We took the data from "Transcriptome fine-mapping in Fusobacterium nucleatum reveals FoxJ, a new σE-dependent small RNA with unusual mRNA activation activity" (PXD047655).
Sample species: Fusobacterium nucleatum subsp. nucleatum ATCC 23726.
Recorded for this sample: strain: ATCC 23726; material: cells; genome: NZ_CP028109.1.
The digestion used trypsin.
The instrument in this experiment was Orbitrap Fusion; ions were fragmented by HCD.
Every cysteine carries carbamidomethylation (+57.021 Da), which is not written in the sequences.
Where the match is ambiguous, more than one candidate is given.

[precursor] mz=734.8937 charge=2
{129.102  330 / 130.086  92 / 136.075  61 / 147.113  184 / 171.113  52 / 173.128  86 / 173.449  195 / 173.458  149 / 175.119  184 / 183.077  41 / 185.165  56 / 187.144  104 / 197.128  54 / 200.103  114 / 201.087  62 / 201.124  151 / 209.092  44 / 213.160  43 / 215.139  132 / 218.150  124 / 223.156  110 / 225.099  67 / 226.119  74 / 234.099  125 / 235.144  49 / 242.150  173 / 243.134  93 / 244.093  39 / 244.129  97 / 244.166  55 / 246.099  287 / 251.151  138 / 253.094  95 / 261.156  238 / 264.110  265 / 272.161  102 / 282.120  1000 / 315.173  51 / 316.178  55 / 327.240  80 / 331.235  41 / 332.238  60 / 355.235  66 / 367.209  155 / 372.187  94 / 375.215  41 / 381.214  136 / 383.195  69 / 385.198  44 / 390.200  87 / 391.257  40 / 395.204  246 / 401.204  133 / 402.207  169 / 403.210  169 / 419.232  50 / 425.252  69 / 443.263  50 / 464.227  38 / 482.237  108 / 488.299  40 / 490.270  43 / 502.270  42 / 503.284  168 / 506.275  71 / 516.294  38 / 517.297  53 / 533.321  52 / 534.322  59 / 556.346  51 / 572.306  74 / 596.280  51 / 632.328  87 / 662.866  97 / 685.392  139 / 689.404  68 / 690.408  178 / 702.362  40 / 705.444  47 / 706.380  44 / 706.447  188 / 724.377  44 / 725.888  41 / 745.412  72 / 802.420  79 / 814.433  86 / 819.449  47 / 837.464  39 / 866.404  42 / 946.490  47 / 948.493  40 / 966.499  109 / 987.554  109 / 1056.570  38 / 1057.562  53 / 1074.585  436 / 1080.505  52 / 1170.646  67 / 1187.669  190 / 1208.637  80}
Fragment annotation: y1-H2O at 129.102, y1-NH3 at 130.086, y1 at 147.113, int. LS-CO at 173.128, int. LS at 201.124, int. LE-CO at 215.139, int. HL-CO at 223.156, int. SH at 225.099, int. LE at 243.134, int. EN at 244.093, y2-NH3 at 244.129, int. HL at 251.151, y2 at 261.156, b3-H2O at 264.110, b3 at 282.120, a4 at 367.209, y3-H2O at 372.187, y3 at 390.200, b4 at 395.204, b9++ at 419.232, b5-H2O at 464.227, b5 at 482.237, y4 at 503.284, b7 at 596.280, y5 at 632.328, y12++ at 662.866, y13++ at 706.380, b8 at 724.377, prec-H2O++ at 725.888, y6 at 745.412, b9-H2O at 819.449, b9 at 837.464, b10-H2O at 948.493, b10 at 966.499, y9 at 987.554, y10-H2O at 1056.570, y10-NH3 at 1057.562, y10 at 1074.585, y11-NH3 at 1170.646, y11 at 1187.669, b12 at 1208.637
Rank 1: GSHLSGGKLELENK
Certainty: high
Molecular formula: C62H105N19O22
Monoisotopic mass: 1467.7682 Da
Error: +3.2 ppm
Measured neutral mass: 1467.773 Da
Residues whose order the peaks leave open: none